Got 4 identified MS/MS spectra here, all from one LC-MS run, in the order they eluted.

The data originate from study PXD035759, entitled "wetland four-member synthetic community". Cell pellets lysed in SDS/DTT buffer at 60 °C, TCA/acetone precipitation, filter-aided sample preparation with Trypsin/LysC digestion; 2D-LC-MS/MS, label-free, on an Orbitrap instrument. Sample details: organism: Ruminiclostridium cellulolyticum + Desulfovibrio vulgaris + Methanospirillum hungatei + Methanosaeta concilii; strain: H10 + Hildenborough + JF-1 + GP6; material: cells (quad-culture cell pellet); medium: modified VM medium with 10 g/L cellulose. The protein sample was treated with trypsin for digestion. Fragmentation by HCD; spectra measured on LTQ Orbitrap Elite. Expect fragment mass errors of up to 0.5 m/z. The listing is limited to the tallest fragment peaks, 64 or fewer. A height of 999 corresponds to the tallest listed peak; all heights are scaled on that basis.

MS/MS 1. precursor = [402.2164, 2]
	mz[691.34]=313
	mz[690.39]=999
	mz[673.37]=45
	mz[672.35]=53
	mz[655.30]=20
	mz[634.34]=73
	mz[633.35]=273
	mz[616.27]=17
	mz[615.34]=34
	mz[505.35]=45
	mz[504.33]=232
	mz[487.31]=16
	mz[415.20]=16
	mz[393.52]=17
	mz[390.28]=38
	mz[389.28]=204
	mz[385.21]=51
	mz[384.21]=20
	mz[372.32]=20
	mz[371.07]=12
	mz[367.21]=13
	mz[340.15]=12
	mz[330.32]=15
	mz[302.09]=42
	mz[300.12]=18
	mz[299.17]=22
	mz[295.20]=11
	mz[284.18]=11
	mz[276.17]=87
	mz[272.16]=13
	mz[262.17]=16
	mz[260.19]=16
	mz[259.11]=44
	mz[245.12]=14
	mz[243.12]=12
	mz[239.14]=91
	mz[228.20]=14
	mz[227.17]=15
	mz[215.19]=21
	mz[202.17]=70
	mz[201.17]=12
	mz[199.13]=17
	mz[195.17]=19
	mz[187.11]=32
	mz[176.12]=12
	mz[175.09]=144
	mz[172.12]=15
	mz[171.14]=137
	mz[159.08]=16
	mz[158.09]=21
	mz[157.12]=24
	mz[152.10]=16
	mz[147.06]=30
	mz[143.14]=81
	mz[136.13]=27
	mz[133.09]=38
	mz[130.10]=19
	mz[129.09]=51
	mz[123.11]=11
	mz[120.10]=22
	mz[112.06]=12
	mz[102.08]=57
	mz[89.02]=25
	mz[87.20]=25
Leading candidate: LGEDLTR (0.99)
Error: -0.3 ppm | Share of listed intensity explained: 71% | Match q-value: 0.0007 | Precursor neutral mass: 802.418 Da | Order not fixed by the main ion series: none
Annotated peaks:
	mz[691.34]=313 (y6 13C)
	mz[690.39]=999 (y6)
	mz[673.37]=45 (unknown)
	mz[672.35]=53 (y6-H2O)
	mz[655.30]=20 (unknown)
	mz[634.34]=73 (y5 13C)
	mz[633.35]=273 (y5)
	mz[616.27]=17 (unknown)
	mz[615.34]=34 (y5-H2O)
	mz[505.35]=45 (y4 13C)
	mz[504.33]=232 (y4)
	mz[487.31]=16 (unknown)
	mz[415.20]=16 (unknown)
	mz[393.52]=17 (unknown)
	mz[390.28]=38 (y3 13C)
	mz[389.28]=204 (y3)
	mz[385.21]=51 (unknown)
	mz[384.21]=20 (unknown)
	mz[372.32]=20 (y3-NH3)
	mz[371.07]=12 (unknown)
	mz[367.21]=13 (unknown)
	mz[340.15]=12 (unknown)
	mz[330.32]=15 (unknown)
	mz[302.09]=42 (unknown)
	mz[300.12]=18 (unknown)
	mz[299.17]=22 (unknown)
	mz[295.20]=11 (unknown)
	mz[284.18]=11 (unknown)
	mz[276.17]=87 (y2)
	mz[272.16]=13 (unknown)
	mz[262.17]=16 (unknown)
	mz[260.19]=16 (unknown)
	mz[259.11]=44 (y2-NH3)
	mz[245.12]=14 (unknown)
	mz[243.12]=12 (unknown)
	mz[239.14]=91 (unknown)
	mz[228.20]=14 (unknown)
	mz[227.17]=15 (unknown)
	mz[215.19]=21 (unknown)
	mz[202.17]=70 (unknown)
	mz[201.17]=12 (unknown)
	mz[199.13]=17 (unknown)
	mz[195.17]=19 (unknown)
	mz[187.11]=32 (unknown)
	mz[176.12]=12 (unknown)
	mz[175.09]=144 (y1)
	mz[172.12]=15 (unknown)
	mz[171.14]=137 (b2)
	mz[159.08]=16 (unknown)
	mz[158.09]=21 (unknown)
	mz[157.12]=24 (y1-H2O)
	mz[152.10]=16 (unknown)
	mz[147.06]=30 (unknown)
	mz[143.14]=81 (a2)
	mz[136.13]=27 (unknown)
	mz[133.09]=38 (unknown)
	mz[130.10]=19 (unknown)
	mz[129.09]=51 (unknown)
	mz[123.11]=11 (unknown)
	mz[120.10]=22 (unknown)
	mz[112.06]=12 (unknown)
	mz[102.08]=57 (unknown)
	mz[89.02]=25 (unknown)
	mz[87.20]=25 (unknown)

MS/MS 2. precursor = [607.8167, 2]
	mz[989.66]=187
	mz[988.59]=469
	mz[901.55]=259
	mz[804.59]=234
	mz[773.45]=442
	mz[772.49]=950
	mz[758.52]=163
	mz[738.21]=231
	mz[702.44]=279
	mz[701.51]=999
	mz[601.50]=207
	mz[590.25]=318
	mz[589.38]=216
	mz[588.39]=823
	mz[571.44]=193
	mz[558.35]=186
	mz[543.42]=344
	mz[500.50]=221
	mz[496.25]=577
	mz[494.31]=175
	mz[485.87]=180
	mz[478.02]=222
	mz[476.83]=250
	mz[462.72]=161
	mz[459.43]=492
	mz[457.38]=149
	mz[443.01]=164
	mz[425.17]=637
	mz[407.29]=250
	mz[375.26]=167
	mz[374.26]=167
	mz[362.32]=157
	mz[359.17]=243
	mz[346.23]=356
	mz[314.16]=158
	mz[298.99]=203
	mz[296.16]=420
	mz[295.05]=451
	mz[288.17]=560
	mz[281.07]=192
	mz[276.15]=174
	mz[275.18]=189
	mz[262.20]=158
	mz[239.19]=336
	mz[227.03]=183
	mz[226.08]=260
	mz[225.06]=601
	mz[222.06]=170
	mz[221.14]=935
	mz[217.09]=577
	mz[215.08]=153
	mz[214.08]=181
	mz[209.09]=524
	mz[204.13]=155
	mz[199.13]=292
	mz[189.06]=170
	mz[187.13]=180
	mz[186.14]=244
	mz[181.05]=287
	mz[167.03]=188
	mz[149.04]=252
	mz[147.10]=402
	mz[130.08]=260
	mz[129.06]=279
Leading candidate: EPSEALELAQK (0.99)
Error: -0.2 ppm | Share of listed intensity explained: 45% | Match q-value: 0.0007 | Precursor neutral mass: 1213.619 Da | Order not fixed by the main ion series: none
Annotated peaks:
	mz[989.66]=187 (y9 13C)
	mz[988.59]=469 (y9)
	mz[901.55]=259 (y8)
	mz[804.59]=234 (unknown)
	mz[773.45]=442 (y7 13C)
	mz[772.49]=950 (y7)
	mz[758.52]=163 (unknown)
	mz[738.21]=231 (unknown)
	mz[702.44]=279 (y6 13C)
	mz[701.51]=999 (y6)
	mz[601.50]=207 (unknown)
	mz[590.25]=318 (unknown)
	mz[589.38]=216 (y5 13C)
	mz[588.39]=823 (y5)
	mz[571.44]=193 (unknown)
	mz[558.35]=186 (unknown)
	mz[543.42]=344 (y10(2+))
	mz[500.50]=221 (unknown)
	mz[496.25]=577 (b5-H2O)
	mz[494.31]=175 (unknown)
	mz[485.87]=180 (unknown)
	mz[478.02]=222 (unknown)
	mz[476.83]=250 (unknown)
	mz[462.72]=161 (unknown)
	mz[459.43]=492 (y4)
	mz[457.38]=149 (unknown)
	mz[443.01]=164 (unknown)
	mz[425.17]=637 (b4-H2O)
	mz[407.29]=250 (unknown)
	mz[375.26]=167 (unknown)
	mz[374.26]=167 (unknown)
	mz[362.32]=157 (unknown)
	mz[359.17]=243 (unknown)
	mz[346.23]=356 (y3)
	mz[314.16]=158 (b3)
	mz[298.99]=203 (unknown)
	mz[296.16]=420 (unknown)
	mz[295.05]=451 (y5(2+))
	mz[288.17]=560 (unknown)
	mz[281.07]=192 (unknown)
	mz[276.15]=174 (unknown)
	mz[275.18]=189 (y2)
	mz[262.20]=158 (unknown)
	mz[239.19]=336 (unknown)
	mz[227.03]=183 (unknown)
	mz[226.08]=260 (unknown)
	mz[225.06]=601 (unknown)
	mz[222.06]=170 (unknown)
	mz[221.14]=935 (unknown)
	mz[217.09]=577 (unknown)
	mz[215.08]=153 (unknown)
	mz[214.08]=181 (unknown)
	mz[209.09]=524 (b2-H2O)
	mz[204.13]=155 (unknown)
	mz[199.13]=292 (a2)
	mz[189.06]=170 (unknown)
	mz[187.13]=180 (unknown)
	mz[186.14]=244 (unknown)
	mz[181.05]=287 (unknown)
	mz[167.03]=188 (unknown)
	mz[149.04]=252 (unknown)
	mz[147.10]=402 (y1)
	mz[130.08]=260 (unknown)
	mz[129.06]=279 (unknown)

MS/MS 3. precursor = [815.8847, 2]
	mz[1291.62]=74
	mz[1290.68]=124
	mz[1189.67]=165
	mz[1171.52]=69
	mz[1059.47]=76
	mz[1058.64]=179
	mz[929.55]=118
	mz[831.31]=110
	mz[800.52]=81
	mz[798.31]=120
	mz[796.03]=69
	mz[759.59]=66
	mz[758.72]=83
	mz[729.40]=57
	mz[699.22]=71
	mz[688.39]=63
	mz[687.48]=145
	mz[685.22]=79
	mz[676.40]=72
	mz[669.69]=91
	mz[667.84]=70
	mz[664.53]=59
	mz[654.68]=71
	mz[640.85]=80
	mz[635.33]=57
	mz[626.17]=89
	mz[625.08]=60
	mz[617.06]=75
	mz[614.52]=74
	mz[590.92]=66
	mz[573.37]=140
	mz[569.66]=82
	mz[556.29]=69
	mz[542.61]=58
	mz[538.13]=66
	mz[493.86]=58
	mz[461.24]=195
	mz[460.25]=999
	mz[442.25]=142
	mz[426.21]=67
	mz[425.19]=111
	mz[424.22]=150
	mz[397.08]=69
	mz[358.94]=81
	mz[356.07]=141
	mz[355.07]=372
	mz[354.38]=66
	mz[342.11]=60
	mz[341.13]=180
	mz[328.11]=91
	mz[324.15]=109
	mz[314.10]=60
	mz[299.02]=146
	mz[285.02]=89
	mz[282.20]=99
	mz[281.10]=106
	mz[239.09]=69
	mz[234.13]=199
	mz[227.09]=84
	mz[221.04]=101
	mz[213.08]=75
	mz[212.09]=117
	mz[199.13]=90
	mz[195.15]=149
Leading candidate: NPQ(deam)TMEEINIPESK (0.90) or N(deam)PQTMEEINIPESK (0.10)
Same sequence; the site is what is uncertain.
Error: -0.5 ppm | Share of listed intensity explained: 48% | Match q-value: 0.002 | Precursor neutral mass: 1629.755 Da | Order not fixed by the main ion series: N1-P2, M5-E6, N9-I10, P11-E12, S13-K14
Annotated peaks for the leading candidate:
	mz[1291.62]=74 (y11 13C)
	mz[1290.68]=124 (y11)
	mz[1189.67]=165 (y10)
	mz[1171.52]=69 (unknown)
	mz[1059.47]=76 (unknown)
	mz[1058.64]=179 (y9 or b9)
	mz[929.55]=118 (y8)
	mz[831.31]=110 (b7)
	mz[800.52]=81 (y7)
	mz[798.31]=120 (unknown)
	mz[796.03]=69 (unknown)
	mz[759.59]=66 (unknown)
	mz[758.72]=83 (unknown)
	mz[729.40]=57 (unknown)
	mz[699.22]=71 (unknown)
	mz[688.39]=63 (y6 13C)
	mz[687.48]=145 (y6)
	mz[685.22]=79 (b6-NH3)
	mz[676.40]=72 (unknown)
	mz[669.69]=91 (unknown)
	mz[667.84]=70 (unknown)
	mz[664.53]=59 (unknown)
	mz[654.68]=71 (unknown)
	mz[640.85]=80 (unknown)
	mz[635.33]=57 (unknown)
	mz[626.17]=89 (unknown)
	mz[625.08]=60 (unknown)
	mz[617.06]=75 (unknown)
	mz[614.52]=74 (unknown)
	mz[590.92]=66 (unknown)
	mz[573.37]=140 (y5 or b5)
	mz[569.66]=82 (unknown)
	mz[556.29]=69 (unknown)
	mz[542.61]=58 (unknown)
	mz[538.13]=66 (unknown)
	mz[493.86]=58 (unknown)
	mz[461.24]=195 (y4 13C)
	mz[460.25]=999 (y4)
	mz[442.25]=142 (b4)
	mz[426.21]=67 (unknown)
	mz[425.19]=111 (unknown)
	mz[424.22]=150 (b4-H2O)
	mz[397.08]=69 (unknown)
	mz[358.94]=81 (unknown)
	mz[356.07]=141 (unknown)
	mz[355.07]=372 (unknown)
	mz[354.38]=66 (unknown)
	mz[342.11]=60 (unknown)
	mz[341.13]=180 (b3)
	mz[328.11]=91 (unknown)
	mz[324.15]=109 (b3-NH3)
	mz[314.10]=60 (unknown)
	mz[299.02]=146 (unknown)
	mz[285.02]=89 (unknown)
	mz[282.20]=99 (unknown)
	mz[281.10]=106 (unknown)
	mz[239.09]=69 (unknown)
	mz[234.13]=199 (y2)
	mz[227.09]=84 (unknown)
	mz[221.04]=101 (unknown)
	mz[213.08]=75 (unknown)
	mz[212.09]=117 (b2)
	mz[199.13]=90 (unknown)
	mz[195.15]=149 (b2-NH3)

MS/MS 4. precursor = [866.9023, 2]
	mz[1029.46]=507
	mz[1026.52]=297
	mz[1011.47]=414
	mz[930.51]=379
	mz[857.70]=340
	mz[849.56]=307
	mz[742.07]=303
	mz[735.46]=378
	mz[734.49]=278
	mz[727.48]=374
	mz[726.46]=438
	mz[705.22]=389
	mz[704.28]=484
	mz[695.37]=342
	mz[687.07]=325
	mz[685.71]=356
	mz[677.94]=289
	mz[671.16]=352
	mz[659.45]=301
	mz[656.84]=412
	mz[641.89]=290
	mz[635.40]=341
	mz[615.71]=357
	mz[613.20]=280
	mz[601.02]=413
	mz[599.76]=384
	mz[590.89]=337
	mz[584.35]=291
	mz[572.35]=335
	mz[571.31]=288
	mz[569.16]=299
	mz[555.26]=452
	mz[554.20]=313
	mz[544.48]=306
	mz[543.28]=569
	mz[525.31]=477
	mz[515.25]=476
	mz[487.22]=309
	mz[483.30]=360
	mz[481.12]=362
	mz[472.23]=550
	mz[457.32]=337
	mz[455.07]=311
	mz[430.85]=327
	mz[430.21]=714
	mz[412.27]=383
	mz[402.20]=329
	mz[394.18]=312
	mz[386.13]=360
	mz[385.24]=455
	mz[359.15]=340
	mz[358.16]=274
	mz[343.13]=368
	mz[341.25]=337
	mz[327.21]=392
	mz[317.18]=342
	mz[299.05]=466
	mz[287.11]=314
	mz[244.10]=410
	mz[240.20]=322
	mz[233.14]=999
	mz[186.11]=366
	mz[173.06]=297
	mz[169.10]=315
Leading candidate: LSGTALSNADVNGDGQVD (0.90)
Error: -0.6 ppm | Share of listed intensity explained: 21% | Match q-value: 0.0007 | Precursor neutral mass: 1731.790 Da | Order not fixed by the main ion series: L1-T4, S7-D10, N12-Q16, V17-D18
Annotated peaks:
	mz[1029.46]=507 (b11)
	mz[1026.52]=297 (unknown)
	mz[1011.47]=414 (unknown)
	mz[930.51]=379 (b10)
	mz[857.70]=340 (precursor-H2O(2+))
	mz[849.56]=307 (unknown)
	mz[742.07]=303 (unknown)
	mz[735.46]=378 (unknown)
	mz[734.49]=278 (unknown)
	mz[727.48]=374 (unknown)
	mz[726.46]=438 (unknown)
	mz[705.22]=389 (unknown)
	mz[704.28]=484 (y7)
	mz[695.37]=342 (unknown)
	mz[687.07]=325 (unknown)
	mz[685.71]=356 (unknown)
	mz[677.94]=289 (unknown)
	mz[671.16]=352 (unknown)
	mz[659.45]=301 (unknown)
	mz[656.84]=412 (unknown)
	mz[641.89]=290 (unknown)
	mz[635.40]=341 (unknown)
	mz[615.71]=357 (unknown)
	mz[613.20]=280 (unknown)
	mz[601.02]=413 (unknown)
	mz[599.76]=384 (unknown)
	mz[590.89]=337 (unknown)
	mz[584.35]=291 (unknown)
	mz[572.35]=335 (unknown)
	mz[571.31]=288 (unknown)
	mz[569.16]=299 (unknown)
	mz[555.26]=452 (unknown)
	mz[554.20]=313 (unknown)
	mz[544.48]=306 (unknown)
	mz[543.28]=569 (b6)
	mz[525.31]=477 (b6-H2O)
	mz[515.25]=476 (unknown)
	mz[487.22]=309 (unknown)
	mz[483.30]=360 (unknown)
	mz[481.12]=362 (unknown)
	mz[472.23]=550 (unknown)
	mz[457.32]=337 (unknown)
	mz[455.07]=311 (unknown)
	mz[430.85]=327 (unknown)
	mz[430.21]=714 (b5)
	mz[412.27]=383 (unknown)
	mz[402.20]=329 (unknown)
	mz[394.18]=312 (unknown)
	mz[386.13]=360 (unknown)
	mz[385.24]=455 (unknown)
	mz[359.15]=340 (b4)
	mz[358.16]=274 (unknown)
	mz[343.13]=368 (unknown)
	mz[341.25]=337 (unknown)
	mz[327.21]=392 (unknown)
	mz[317.18]=342 (unknown)
	mz[299.05]=466 (unknown)
	mz[287.11]=314 (unknown)
	mz[244.10]=410 (unknown)
	mz[240.20]=322 (unknown)
	mz[233.14]=999 (y2)
	mz[186.11]=366 (unknown)
	mz[173.06]=297 (a2)
	mz[169.10]=315 (unknown)